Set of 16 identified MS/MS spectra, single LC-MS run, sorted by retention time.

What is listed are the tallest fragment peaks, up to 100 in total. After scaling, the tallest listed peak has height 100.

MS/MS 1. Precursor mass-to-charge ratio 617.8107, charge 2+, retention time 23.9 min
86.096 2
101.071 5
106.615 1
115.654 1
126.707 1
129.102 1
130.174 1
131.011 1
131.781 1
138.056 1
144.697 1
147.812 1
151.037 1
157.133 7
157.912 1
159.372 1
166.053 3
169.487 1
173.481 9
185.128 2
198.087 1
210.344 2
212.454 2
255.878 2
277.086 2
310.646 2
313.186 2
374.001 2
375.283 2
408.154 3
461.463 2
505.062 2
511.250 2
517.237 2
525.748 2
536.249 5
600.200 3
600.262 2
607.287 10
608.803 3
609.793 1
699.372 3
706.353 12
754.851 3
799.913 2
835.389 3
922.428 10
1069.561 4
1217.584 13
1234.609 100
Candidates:
* AIQSEVAKNQM(+15.99) (confident)
Formula: C50H87N15O19S
Calculated monoisotopic mass: 1233.6023 Da
Precursor mass error: +3.7 ppm
Matched intensity: 73%
From protein: Ubiquitin carboxyl-terminal hydrolase isozyme L5 (UCHL5, Q9Y5K5)
Position in protein: 259-269
Order taken from the database: A1-I2, N9-Q10
Ion assignments: 86.096 -> Imm-L/I; 101.071 -> Imm-Q; 157.133 -> a_2; 166.053 -> y_1; 185.128 -> b_2; 277.086 -> y_2-17; 313.186 -> b_3; 408.154 -> y_3; 511.250 -> b_5-18; 517.237 -> y_9-17^2; 525.748 -> y_9^2; 536.249 -> y_4; 607.287 -> y_5; 608.803 -> precursor-18^2; 699.372 -> b_7; 706.353 -> y_6; 835.389 -> y_7; 922.428 -> y_8; 1069.561 -> b_10; 1234.609 -> precursor

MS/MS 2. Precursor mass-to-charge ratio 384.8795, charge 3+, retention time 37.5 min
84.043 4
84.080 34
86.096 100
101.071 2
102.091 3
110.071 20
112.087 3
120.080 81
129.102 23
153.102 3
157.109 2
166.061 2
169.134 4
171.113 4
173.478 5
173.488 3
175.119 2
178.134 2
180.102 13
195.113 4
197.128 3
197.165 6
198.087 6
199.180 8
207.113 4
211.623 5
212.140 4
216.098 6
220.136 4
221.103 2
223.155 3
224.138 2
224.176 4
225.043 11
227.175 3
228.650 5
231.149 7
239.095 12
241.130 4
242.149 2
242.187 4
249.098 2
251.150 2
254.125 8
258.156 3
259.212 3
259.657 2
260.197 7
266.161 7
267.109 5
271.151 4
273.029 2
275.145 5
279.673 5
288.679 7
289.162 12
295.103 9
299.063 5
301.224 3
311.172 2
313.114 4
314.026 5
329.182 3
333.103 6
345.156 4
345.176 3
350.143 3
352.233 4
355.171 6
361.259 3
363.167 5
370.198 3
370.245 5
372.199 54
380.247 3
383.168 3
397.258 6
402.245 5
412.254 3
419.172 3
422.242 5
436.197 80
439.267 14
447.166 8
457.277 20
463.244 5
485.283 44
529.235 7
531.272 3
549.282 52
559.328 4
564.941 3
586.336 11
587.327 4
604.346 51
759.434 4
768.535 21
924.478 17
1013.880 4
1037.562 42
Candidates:
* KIQSFINRM(+15.99) (confident)
Formula: C50H85N15O14S
Calculated monoisotopic mass: 1151.6121 Da
Precursor mass error: +3.9 ppm
Matched intensity: 59%
From protein: Vacuolar fusion protein CCZ1 homolog (CCZ1, P86791)
Position in protein: 205-213
Order taken from the database: K1-I2, N7-M9
Ion assignments: 84.043 -> Imm-Q-17; 84.080 -> Imm-K-17; 86.096 -> Imm-L/I; 101.071 -> Imm-Q; 112.087 -> Imm-R-17; 120.080 -> Imm-F; 198.087 -> internal QS-18; 216.098 -> internal QS; 220.136 -> b_4-18^2; 224.176 -> b_2-18; 242.149 -> internal IQ; 242.187 -> b_2; 258.156 -> y_2-64; 271.151 -> internal NR; 275.145 -> y_4^2; 311.172 -> internal IQS-18; 329.182 -> internal IQS; 345.156 -> internal QSF-18; 352.233 -> b_3-18; 363.167 -> internal QSF; 370.245 -> b_3; 372.199 -> y_3-64; 419.172 -> y_3-17; 436.197 -> y_3; 439.267 -> b_4-18; 457.277 -> b_4; 485.283 -> b_8-18^2; 531.272 -> y_4-18; 549.282 -> y_4; 586.336 -> b_5-18; 604.346 -> b_5

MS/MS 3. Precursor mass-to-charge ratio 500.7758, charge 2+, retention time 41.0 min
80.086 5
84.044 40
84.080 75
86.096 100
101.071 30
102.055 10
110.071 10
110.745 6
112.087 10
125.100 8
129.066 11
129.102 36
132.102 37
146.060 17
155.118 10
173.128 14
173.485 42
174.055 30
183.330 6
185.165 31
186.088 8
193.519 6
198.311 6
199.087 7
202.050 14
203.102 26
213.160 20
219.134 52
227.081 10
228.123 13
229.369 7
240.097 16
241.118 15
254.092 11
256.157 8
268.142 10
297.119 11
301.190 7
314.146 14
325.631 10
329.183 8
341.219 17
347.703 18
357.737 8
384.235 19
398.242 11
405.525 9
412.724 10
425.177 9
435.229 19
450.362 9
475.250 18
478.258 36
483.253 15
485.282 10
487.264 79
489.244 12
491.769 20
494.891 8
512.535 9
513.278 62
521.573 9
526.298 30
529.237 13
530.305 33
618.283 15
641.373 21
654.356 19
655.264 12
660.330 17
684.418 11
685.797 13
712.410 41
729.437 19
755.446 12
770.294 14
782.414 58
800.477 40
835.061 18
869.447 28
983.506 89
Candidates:
* VLQGQQQSL (confident)
Formula: C42H73N13O15
Calculated monoisotopic mass: 999.5349 Da
Precursor mass error: +2.1 ppm
Matched intensity: 32%
From protein: Myb-binding protein 1A (MYBBP1A, Q9BQG0)
Position in protein: 1111-1119
Order taken from the database: V1-L2
Ion assignments: 84.044 -> Imm-Q-17; 86.096 -> Imm-L/I; 101.071 -> Imm-Q; 132.102 -> y_1; 185.165 -> a_2; 213.160 -> b_2; 219.134 -> y_2; 314.146 -> internal QGQ; 329.183 -> y_3-18; 341.219 -> b_3; 398.242 -> b_4; 475.250 -> y_4; 491.769 -> precursor-18^2; 526.298 -> b_5; 654.356 -> b_6; 660.330 -> y_6; 782.414 -> b_7; 869.447 -> b_8

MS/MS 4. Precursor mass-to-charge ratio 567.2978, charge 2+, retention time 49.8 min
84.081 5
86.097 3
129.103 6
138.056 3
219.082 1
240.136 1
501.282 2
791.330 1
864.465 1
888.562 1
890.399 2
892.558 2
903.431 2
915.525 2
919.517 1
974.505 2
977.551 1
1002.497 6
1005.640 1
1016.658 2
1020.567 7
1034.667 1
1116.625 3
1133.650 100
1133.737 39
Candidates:
* AM(+15.99)ADLEQKVL (probable)
Formula: C48H84N12O17S
Calculated monoisotopic mass: 1132.5798 Da
Precursor mass error: +1.1 ppm
Matched intensity: 9%
From protein: TNF receptor-associated factor 2 (TRAF2, Q12933)
Position in protein: 334-343
Order taken from the database: A1-M2, A3-K8
Ion assignments: 84.081 -> Imm-K-17; 86.097 -> Imm-L/I; 219.082 -> b_2; 903.431 -> b_8; 915.525 -> y_8; 1002.497 -> b_9

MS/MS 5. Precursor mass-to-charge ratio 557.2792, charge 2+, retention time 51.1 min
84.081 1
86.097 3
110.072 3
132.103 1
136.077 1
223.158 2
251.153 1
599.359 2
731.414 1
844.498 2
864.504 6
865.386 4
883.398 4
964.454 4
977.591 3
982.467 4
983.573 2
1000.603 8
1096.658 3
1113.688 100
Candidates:
* KM(+15.99)VEEYSVL (probable)
Formula: C49H80N10O17S
Calculated monoisotopic mass: 1112.5424 Da
Precursor mass error: +1.3 ppm
Matched intensity: 15%
From protein: Protein tweety homolog 3 (TTYH3, Q9C0H2)
Position in protein: 280-288
Order taken from the database: K1-S7
Ion assignments: 84.081 -> Imm-K-17; 86.097 -> Imm-L/I; 132.103 -> y_1; 136.077 -> Imm-Y; 865.386 -> b_7-18; 883.398 -> b_7; 964.454 -> b_8-18; 982.467 -> b_8

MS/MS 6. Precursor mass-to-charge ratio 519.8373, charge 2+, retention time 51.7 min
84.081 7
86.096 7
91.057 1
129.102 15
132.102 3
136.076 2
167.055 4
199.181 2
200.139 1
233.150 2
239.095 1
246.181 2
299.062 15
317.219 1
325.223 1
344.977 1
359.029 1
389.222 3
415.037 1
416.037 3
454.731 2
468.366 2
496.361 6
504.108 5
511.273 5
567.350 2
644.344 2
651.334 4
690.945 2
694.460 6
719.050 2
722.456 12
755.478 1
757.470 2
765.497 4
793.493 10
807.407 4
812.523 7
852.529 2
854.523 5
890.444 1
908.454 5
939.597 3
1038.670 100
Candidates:
* RLILPEAKV (probable)
Formula: C48H87N13O12
Calculated monoisotopic mass: 1037.6597 Da
Precursor mass error: +0.3 ppm
Matched intensity: 58%
From protein: Obscurin-like protein 1 (OBSL1, O75147)
Position in protein: 772-780
Order taken from the database: R1-L4, P5-E6, K8-V9
Ion assignments: 84.081 -> Imm-K-17; 86.096 -> Imm-L/I; 246.181 -> y_2; 317.219 -> y_3; 468.366 -> a_4; 496.361 -> b_4; 694.460 -> a_6; 722.456 -> b_6; 765.497 -> a_7; 793.493 -> b_7; 1038.670 -> precursor

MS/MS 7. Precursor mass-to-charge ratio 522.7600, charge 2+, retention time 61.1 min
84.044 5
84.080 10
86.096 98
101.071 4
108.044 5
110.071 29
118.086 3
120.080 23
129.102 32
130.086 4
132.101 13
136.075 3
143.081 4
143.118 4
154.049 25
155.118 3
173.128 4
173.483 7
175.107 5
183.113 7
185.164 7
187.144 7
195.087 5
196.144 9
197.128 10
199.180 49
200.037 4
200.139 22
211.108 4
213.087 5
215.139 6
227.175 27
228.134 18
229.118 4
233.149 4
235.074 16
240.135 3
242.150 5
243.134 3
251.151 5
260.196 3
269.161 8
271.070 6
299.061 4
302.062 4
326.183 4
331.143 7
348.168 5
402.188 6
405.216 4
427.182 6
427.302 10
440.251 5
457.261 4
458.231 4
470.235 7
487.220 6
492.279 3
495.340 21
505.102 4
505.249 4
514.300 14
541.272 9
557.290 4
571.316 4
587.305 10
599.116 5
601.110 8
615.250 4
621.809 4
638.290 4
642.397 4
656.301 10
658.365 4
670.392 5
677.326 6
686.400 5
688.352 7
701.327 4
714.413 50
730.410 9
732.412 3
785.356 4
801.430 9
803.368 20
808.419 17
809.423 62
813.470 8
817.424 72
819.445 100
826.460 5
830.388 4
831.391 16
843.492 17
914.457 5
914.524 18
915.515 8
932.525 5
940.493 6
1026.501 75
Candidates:
* QLFDASGHGL (confident)
Formula: C46H69N13O15
Calculated monoisotopic mass: 1043.5036 Da
Precursor mass error: +1.8 ppm
Matched intensity: 20%
From protein: Separin (ESPL1, Q14674)
Position in protein: 203-212
Order taken from the database: Q1-L2, S6-G7, H8-G9
Ion assignments: 84.044 -> Imm-Q-17; 86.096 -> Imm-L/I; 101.071 -> a_1; 110.071 -> Imm-H; 120.080 -> Imm-F; 132.101 -> y_1; 242.150 -> b_2; 326.183 -> y_3; 402.188 -> y_8^2; 470.235 -> y_5; 487.220 -> b_4-17; 541.272 -> y_6; 638.290 -> y_7-18; 656.301 -> y_7; 701.327 -> b_7-18; 785.356 -> y_8-18; 803.368 -> y_8

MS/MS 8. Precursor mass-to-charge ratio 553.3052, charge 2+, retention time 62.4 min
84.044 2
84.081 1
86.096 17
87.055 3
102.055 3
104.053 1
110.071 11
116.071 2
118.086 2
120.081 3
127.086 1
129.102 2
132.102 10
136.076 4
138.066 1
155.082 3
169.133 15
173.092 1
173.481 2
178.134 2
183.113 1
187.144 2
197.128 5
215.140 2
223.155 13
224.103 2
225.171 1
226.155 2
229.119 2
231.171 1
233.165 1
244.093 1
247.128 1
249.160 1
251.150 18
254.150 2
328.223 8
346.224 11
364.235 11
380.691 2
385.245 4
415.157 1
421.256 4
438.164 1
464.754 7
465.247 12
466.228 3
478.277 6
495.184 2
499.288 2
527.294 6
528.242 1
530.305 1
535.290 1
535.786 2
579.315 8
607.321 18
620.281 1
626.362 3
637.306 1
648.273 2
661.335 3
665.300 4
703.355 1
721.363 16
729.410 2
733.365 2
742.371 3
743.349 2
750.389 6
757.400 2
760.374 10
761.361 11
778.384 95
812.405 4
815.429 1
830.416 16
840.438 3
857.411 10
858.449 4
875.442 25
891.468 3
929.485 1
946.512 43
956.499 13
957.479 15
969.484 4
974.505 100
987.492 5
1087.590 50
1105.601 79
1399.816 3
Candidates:
* HLIGGENGPVL (confident)
Formula: C49H80N14O15
Calculated monoisotopic mass: 1104.5928 Da
Precursor mass error: +2.8 ppm
Matched intensity: 74%
From protein: U5 small nuclear ribonucleoprotein 200 kDa helicase (SNRNP200, O75643)
Position in protein: 1457-1467
Order taken from the database: H1-L2
Ion assignments: 84.044 -> Imm-E-18; 86.096 -> Imm-L/I; 87.055 -> Imm-N; 102.055 -> Imm-E; 110.071 -> Imm-H; 127.086 -> internal GP-28; 132.102 -> y_1; 155.082 -> internal GP; 169.133 -> internal PV-28; 197.128 -> internal PV; 223.155 -> a_2; 231.171 -> y_2; 244.093 -> internal EN; 251.150 -> b_2; 254.150 -> internal GPV; 328.223 -> y_3; 346.224 -> b_3-18; 364.235 -> b_3; 380.691 -> b_8-18^2; 385.245 -> y_4; 421.256 -> b_4; 478.277 -> b_5; 499.288 -> y_5; 607.321 -> b_6; 703.355 -> b_7-18; 721.363 -> b_7; 742.371 -> y_8; 750.389 -> a_8; 760.374 -> b_8-18; 761.361 -> b_8-17; 778.384 -> b_8; 875.442 -> b_9; 946.512 -> a_10; 956.499 -> b_10-18; 957.479 -> b_10-17; 974.505 -> b_10; 1105.601 -> precursor
Probable co-eluting peptide: RLLENMTEV [z=2] - 118.086 -> y_1; 247.128 -> y_2; 626.362 -> b_5; 757.400 -> b_6; 858.449 -> b_7; 987.492 -> b_8

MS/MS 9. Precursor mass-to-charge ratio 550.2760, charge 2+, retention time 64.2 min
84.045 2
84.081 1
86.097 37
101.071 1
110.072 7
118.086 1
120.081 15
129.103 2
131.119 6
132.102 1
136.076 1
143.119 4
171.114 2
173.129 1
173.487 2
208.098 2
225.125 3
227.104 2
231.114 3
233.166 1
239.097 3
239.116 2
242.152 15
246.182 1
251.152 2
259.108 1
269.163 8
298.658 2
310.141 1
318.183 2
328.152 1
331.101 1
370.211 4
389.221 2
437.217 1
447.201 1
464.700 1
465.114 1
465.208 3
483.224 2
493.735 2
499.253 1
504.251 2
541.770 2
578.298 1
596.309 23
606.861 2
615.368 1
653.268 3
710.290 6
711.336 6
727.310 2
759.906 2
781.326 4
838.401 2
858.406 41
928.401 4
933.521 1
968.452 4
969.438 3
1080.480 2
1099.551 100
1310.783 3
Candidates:
* IQFDPETHL (confident)
Formula: C50H74N12O16
Calculated monoisotopic mass: 1098.5346 Da
Precursor mass error: +2.6 ppm
Matched intensity: 79%
From protein: Dihydropyrimidine dehydrogenase [NADP(+)] (DPYD, Q12882)
Position in protein: 971-979
Order taken from the database: none
Ion assignments: 84.045 -> Imm-E-18; 86.097 -> Imm-L/I; 101.071 -> Imm-Q; 110.072 -> Imm-H; 120.081 -> Imm-F; 132.102 -> y_1; 225.125 -> b_2-17; 227.104 -> internal PE; 239.116 -> internal TH; 242.152 -> b_2; 251.152 -> y_2-18; 269.163 -> y_2; 298.658 -> y_5^2; 310.141 -> internal PET-18; 328.152 -> internal PET; 370.211 -> y_3; 389.221 -> b_3; 493.735 -> y_8^2; 499.253 -> y_4; 504.251 -> b_4; 541.770 -> precursor-17^2; 578.298 -> y_5-18; 596.309 -> y_5; 711.336 -> y_6; 858.406 -> y_7; 968.452 -> b_8; 969.438 -> y_8-17; 1099.551 -> precursor

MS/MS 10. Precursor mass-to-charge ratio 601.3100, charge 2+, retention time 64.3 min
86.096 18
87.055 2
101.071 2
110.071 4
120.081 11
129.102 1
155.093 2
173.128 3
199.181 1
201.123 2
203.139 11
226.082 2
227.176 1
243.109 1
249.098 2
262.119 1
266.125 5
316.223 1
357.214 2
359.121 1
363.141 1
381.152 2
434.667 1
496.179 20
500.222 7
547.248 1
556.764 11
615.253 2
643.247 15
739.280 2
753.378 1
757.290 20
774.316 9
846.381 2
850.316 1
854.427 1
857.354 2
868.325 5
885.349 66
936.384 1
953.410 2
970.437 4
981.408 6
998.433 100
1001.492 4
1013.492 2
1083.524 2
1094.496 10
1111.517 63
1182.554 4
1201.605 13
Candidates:
* SLFTASDYKVA (probable)
Formula: C55H84N12O18
Calculated monoisotopic mass: 1200.6027 Da
Precursor mass error: +2.3 ppm
Matched intensity: 12%
From protein: Mortality factor 4-like protein 2 (MORF4L2, Q15014)
Position in protein: 269-279
Order taken from the database: S1-L2, A5-K9, V10-A11
Ion assignments: 86.096 -> Imm-L/I; 120.081 -> Imm-F; 173.128 -> a_2; 201.123 -> b_2; 753.378 -> y_7; 854.427 -> y_8; 1001.492 -> y_9; 1013.492 -> b_9; 1201.605 -> precursor
Probable co-eluting peptide: HQDDFNQLLA [z=2] - 203.139 -> y_2; 266.125 -> b_2; 316.223 -> y_3; 381.152 -> b_3; 496.179 -> b_4; 643.247 -> b_5; 757.290 -> b_6; 885.349 -> b_7; 998.433 -> b_8; 1111.517 -> b_9

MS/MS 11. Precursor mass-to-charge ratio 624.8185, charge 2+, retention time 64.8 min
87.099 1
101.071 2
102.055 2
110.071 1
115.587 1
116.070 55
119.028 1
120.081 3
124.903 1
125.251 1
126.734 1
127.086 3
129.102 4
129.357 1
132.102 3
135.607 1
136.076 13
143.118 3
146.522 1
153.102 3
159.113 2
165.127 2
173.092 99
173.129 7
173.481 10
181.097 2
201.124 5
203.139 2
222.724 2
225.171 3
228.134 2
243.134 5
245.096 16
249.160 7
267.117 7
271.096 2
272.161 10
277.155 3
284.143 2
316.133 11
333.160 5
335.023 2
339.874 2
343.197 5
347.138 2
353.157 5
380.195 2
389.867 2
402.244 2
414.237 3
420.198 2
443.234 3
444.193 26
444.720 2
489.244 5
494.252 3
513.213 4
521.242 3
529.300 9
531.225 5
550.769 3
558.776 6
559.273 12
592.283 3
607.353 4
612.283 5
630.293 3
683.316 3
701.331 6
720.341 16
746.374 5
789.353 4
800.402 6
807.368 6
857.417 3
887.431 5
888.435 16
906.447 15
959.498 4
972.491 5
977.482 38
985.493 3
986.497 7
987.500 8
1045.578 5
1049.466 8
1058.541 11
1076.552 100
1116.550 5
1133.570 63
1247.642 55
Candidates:
* YLPM(+15.99)AQSVAVGP (confident)
Formula: C56H89N13O17S
Calculated monoisotopic mass: 1247.6220 Da
Precursor mass error: +0.3 ppm
Matched intensity: 67%
From protein: DAZ-associated protein 2 (DAZAP2, Q15038)
Position in protein: 71-82
Order taken from the database: Y1-L2, P3-M4
Ion assignments: 101.071 -> Imm-Q; 116.070 -> y_1; 136.076 -> Imm-Y; 173.092 -> y_2; 228.134 -> internal AVG; 245.096 -> internal PM(+15.99); 249.160 -> a_2; 272.161 -> y_3; 277.155 -> b_2; 316.133 -> internal PM(+15.99)A; 343.197 -> y_4; 347.138 -> internal M(+15.99)AQ; 444.193 -> internal PM(+15.99)AQ; 521.242 -> b_4; 529.300 -> y_6; 531.225 -> internal PM(+15.99)AQS; 592.283 -> b_5; 630.293 -> internal PM(+15.99)AQSV; 720.341 -> b_6; 789.353 -> b_7-18; 807.368 -> b_7; 857.417 -> y_9-18; 888.435 -> b_8-18; 906.447 -> b_8; 972.491 -> y_10; 977.482 -> b_9; 1058.541 -> b_10-18; 1076.552 -> b_10; 1116.550 -> b_11-17; 1133.570 -> b_11

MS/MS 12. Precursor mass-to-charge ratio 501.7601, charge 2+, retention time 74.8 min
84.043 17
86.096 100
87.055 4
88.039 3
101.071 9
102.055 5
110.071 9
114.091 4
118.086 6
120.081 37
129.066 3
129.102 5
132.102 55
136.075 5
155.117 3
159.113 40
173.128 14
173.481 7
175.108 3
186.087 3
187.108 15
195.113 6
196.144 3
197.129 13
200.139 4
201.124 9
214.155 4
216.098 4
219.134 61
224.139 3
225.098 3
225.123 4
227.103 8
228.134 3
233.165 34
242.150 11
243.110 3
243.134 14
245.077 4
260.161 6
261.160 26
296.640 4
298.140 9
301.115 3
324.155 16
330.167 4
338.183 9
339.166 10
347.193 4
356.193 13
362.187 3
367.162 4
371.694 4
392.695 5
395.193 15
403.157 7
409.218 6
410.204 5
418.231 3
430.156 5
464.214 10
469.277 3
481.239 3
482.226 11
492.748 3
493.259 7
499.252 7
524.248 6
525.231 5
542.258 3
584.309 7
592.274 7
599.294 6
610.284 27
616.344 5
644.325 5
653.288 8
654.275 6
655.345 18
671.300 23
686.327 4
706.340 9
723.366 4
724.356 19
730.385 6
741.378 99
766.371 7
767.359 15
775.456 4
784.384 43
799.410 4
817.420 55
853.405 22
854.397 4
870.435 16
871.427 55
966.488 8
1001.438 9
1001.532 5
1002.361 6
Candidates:
* QLNADEISL (confident)
Formula: C42H71N11O17
Calculated monoisotopic mass: 1001.5029 Da
Precursor mass error: +2.7 ppm
Matched intensity: 37%
From protein: Eukaryotic translation initiation factor 4 gamma 2 (EIF4G2, P78344)
Position in protein: 466-474
Order taken from the database: Q1-L2, A4-D5
Ion assignments: 86.096 -> Imm-L/I; 87.055 -> Imm-N; 88.039 -> Imm-D; 101.071 -> a_1; 102.055 -> Imm-E; 114.091 -> y_1-18; 132.102 -> y_1; 201.124 -> y_2-18; 214.155 -> a_2; 219.134 -> y_2; 224.139 -> b_2-18; 225.123 -> b_2-17; 242.150 -> b_2; 301.115 -> internal NAD; 330.167 -> internal EIS; 338.183 -> b_3-18; 339.166 -> b_3-17; 356.193 -> b_3; 409.218 -> b_4-18; 410.204 -> b_4-17; 430.156 -> internal NADE; 524.248 -> b_5-18; 525.231 -> b_5-17; 542.258 -> b_5; 653.288 -> b_6-18; 654.275 -> b_6-17; 671.300 -> b_6; 766.371 -> b_7-18; 767.359 -> b_7-17; 784.384 -> b_7; 853.405 -> b_8-18; 854.397 -> b_8-17

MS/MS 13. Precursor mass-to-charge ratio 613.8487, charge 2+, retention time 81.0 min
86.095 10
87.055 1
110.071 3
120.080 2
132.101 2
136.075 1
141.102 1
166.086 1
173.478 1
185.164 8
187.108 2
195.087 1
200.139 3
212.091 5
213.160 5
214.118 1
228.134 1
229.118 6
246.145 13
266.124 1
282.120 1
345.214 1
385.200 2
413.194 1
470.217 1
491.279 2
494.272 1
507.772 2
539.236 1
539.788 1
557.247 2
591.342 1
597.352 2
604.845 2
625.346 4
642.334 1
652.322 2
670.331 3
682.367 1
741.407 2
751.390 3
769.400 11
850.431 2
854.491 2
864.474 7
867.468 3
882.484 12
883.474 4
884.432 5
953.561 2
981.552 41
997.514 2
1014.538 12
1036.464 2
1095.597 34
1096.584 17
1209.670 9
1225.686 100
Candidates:
* VLFGAHGSLVNI (confident)
Formula: C57H91N15O15
Calculated monoisotopic mass: 1225.6819 Da
Precursor mass error: +0.8 ppm
Matched intensity: 55%
From protein: E3 ubiquitin-protein ligase Topors (TOPORS, Q9NS56)
Position in protein: 306-317
Order taken from the database: V1-L2, G4-H6
Ion assignments: 86.095 -> Imm-L/I; 87.055 -> Imm-N; 110.071 -> Imm-H; 120.080 -> Imm-F; 132.101 -> y_1; 185.164 -> a_2; 195.087 -> internal HG; 213.160 -> b_2; 214.118 -> internal VN; 228.134 -> y_2-18; 229.118 -> y_2-17; 246.145 -> y_2; 266.124 -> internal GAH; 282.120 -> internal HGS; 345.214 -> y_3; 385.200 -> b_8^2; 413.194 -> internal FGAH; 491.279 -> b_10^2; 507.772 -> y_10^2; 539.788 -> b_11-17^2; 597.352 -> a_6; 604.845 -> precursor-18^2; 625.346 -> b_6; 682.367 -> b_7; 741.407 -> a_8; 751.390 -> b_8-18; 769.400 -> b_8; 854.491 -> a_9; 864.474 -> b_9-18; 867.468 -> y_9; 882.484 -> b_9; 953.561 -> a_10; 981.552 -> b_10; 997.514 -> y_10-17; 1014.538 -> y_10; 1095.597 -> b_11

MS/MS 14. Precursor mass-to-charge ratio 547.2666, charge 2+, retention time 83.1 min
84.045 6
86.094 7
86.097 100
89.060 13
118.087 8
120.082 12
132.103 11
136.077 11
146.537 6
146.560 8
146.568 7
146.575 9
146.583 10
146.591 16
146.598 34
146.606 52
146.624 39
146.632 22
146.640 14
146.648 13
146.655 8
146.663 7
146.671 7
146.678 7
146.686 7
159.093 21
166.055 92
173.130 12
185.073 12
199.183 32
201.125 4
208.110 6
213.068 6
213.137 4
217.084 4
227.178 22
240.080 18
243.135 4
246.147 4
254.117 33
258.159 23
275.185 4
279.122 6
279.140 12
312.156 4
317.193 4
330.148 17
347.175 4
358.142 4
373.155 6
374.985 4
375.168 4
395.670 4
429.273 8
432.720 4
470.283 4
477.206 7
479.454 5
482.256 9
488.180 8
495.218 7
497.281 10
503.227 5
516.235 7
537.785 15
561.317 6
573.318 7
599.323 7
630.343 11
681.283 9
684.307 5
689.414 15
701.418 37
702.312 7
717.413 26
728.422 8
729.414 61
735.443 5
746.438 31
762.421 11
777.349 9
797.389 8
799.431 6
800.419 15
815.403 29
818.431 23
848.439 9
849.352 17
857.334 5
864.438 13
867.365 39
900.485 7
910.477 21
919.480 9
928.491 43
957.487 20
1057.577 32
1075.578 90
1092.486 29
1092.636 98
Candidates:
* IIWGEDTLM(+15.99) (confident)
Formula: C49H76N10O16S
Calculated monoisotopic mass: 1092.5161 Da
Precursor mass error: +2.3 ppm
Matched intensity: 30%
From protein: Cytochrome c (CYCS, P99999)
Position in protein: 58-66
Order taken from the database: D6-T7
Ion assignments: 84.045 -> Imm-E-18; 86.097 -> Imm-L/I; 159.093 -> Imm-W; 166.055 -> y_1; 199.183 -> a_2; 227.178 -> b_2; 279.140 -> y_2; 373.155 -> internal WGE; 470.283 -> b_4; 477.206 -> y_4-18; 488.180 -> internal WGED; 495.218 -> y_4; 599.323 -> b_5; 681.283 -> y_6; 797.389 -> b_7-18; 815.403 -> b_7; 849.352 -> y_7-18; 867.365 -> y_7; 910.477 -> b_8-18; 928.491 -> b_8

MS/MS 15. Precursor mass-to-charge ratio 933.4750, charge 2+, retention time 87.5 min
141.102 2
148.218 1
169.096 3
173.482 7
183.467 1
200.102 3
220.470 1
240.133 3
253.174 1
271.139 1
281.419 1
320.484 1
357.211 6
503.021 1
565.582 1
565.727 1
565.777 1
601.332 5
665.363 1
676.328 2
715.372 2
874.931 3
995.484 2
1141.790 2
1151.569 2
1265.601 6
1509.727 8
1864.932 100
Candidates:
* AQAEYIEKFANPFPAAV (probable)
Formula: C88H128N20O25
Calculated monoisotopic mass: 1864.9359 Da
Precursor mass error: -0.3 ppm
Matched intensity: 24%
From protein: Propionyl-CoA carboxylase beta chain, mitochondrial (PCCB, P05166)
Position in protein: 482-498
Order taken from the database: A1-Q2, E4-I6, E7-A10, P12-F13, P14-A16
Ion assignments: 200.102 -> b_2; 240.133 -> internal PAA; 271.139 -> b_3; 357.211 -> y_4; 601.332 -> y_6; 676.328 -> b_6; 715.372 -> y_7; 874.931 -> b_16^2; 1151.569 -> b_10; 1265.601 -> b_11; 1509.727 -> b_13

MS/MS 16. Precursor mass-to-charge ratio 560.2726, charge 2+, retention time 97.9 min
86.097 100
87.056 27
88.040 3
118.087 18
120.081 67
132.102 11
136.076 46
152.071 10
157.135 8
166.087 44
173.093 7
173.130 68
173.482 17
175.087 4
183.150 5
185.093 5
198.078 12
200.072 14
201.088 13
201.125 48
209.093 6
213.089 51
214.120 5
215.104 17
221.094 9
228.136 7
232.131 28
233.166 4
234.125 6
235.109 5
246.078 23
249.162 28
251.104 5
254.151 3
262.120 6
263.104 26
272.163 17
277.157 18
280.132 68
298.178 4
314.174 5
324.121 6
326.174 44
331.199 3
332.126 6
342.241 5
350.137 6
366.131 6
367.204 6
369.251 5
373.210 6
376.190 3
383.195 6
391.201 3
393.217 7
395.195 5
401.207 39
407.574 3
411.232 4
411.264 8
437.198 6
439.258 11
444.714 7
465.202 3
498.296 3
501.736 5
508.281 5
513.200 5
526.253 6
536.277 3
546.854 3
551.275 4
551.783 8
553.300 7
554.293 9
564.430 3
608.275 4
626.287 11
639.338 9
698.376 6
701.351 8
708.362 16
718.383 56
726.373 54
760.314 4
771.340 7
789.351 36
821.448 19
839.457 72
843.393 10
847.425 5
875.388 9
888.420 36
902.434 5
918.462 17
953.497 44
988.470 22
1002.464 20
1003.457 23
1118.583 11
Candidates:
* YLFSDYVNV (confident)
Formula: C54H74N10O16
Calculated monoisotopic mass: 1118.5284 Da
Precursor mass error: +2.0 ppm
Matched intensity: 32%
From protein: Zinc finger protein 484 (ZNF484, Q5JVG2)
Position in protein: 251-259
Order taken from the database: Y1-L2, F3-D5
Ion assignments: 86.097 -> Imm-L/I; 87.056 -> Imm-N; 88.040 -> Imm-D; 118.087 -> y_1; 120.081 -> Imm-F; 136.076 -> Imm-Y; 214.120 -> y_2-18; 215.104 -> y_2-17; 232.131 -> y_2; 249.162 -> a_2; 277.157 -> b_2; 314.174 -> y_3-17; 331.199 -> y_3; 332.126 -> internal FSD-18; 350.137 -> internal FSD; 366.131 -> internal SDY; 465.202 -> internal SDYV; 513.200 -> internal FSDY; 551.275 -> precursor-18^2; 608.275 -> b_5-18; 626.287 -> b_5; 771.340 -> b_6-18; 789.351 -> b_6; 843.393 -> y_7; 888.420 -> b_7; 1002.464 -> b_8
Probable co-eluting peptide: SLAEPDLINF [z=2] - 166.087 -> y_1; 201.125 -> b_2; 272.163 -> b_3; 280.132 -> y_2; 393.217 -> y_3; 401.207 -> b_4; 718.383 -> y_6; 726.373 -> b_7; 839.457 -> b_8; 847.425 -> y_7; 918.462 -> y_8; 953.497 -> b_9

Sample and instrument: Species sampled: Homo sapiens. Protease digestion: not performed. The spectra were recorded on Orbitrap Fusion.